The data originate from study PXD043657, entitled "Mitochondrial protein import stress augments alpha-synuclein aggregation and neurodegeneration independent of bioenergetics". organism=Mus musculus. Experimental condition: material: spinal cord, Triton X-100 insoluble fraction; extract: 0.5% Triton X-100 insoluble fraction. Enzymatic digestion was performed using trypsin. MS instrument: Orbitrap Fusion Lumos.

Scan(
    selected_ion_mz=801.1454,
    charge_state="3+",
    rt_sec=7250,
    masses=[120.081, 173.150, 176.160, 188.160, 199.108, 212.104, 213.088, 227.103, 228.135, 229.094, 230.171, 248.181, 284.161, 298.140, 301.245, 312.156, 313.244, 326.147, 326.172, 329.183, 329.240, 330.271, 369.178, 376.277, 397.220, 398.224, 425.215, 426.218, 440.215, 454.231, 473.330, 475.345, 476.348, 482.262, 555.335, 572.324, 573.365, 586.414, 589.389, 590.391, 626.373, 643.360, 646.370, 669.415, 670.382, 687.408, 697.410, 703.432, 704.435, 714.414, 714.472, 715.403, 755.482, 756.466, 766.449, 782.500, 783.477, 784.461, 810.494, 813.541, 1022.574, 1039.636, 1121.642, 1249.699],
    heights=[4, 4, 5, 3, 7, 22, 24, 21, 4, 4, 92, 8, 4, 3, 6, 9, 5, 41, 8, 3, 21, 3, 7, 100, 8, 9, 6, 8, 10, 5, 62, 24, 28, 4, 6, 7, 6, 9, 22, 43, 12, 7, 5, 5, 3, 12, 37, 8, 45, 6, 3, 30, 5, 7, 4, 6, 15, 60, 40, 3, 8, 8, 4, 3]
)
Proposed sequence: [+229.1629]-VPEAAIPDVQLPEVQLPK[+229.1629] (confidence 99%)
Molecular formula: C105[13C]8H187N23[15N]2O31
Theoretical neutral mass: 2400.4034 Da
Error: +4.6 ppm
Explained intensity: 47%
Bond coverage: 14 of 17
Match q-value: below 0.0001
Protein: Periaxin (Prx, O55103)
Organism: Mus musculus
Measured neutral mass: 2400.414 Da
Order not shown by the fragments: P2-E3, P7-D8, P12-E13
What each peak is:
| m/z | ion |
|---|---|
| 376.28 | y1 |
| 230.17 | intact tag |
| 473.33 | y2 |
| 810.49 | b6 |
| 697.41 | b5 |
| 329.24 | b1 |
| 626.37 | b4 |
| 440.22 | int(PDVQ) |
| 312.16 | int(PDV) |
| 586.41 | y3 |
| 1039.64 | y7 |
| 1022.57 | b8 |
| 326.17 | int(IPD) |
| 369.18 | int(PEAA) |
| 555.34 | b3 |
| 301.25 | a1 |
| 782.50 | a6 |
| 454.23 | int(PEVQ) |
| 669.42 | a5 |
| 1121.64 | b9 |
| 482.26 | int(PEAAI) |
| 714.47 | y4 |
| 1249.70 | b10 |
| 813.54 | y5 |
| 298.14 | int(PEA) |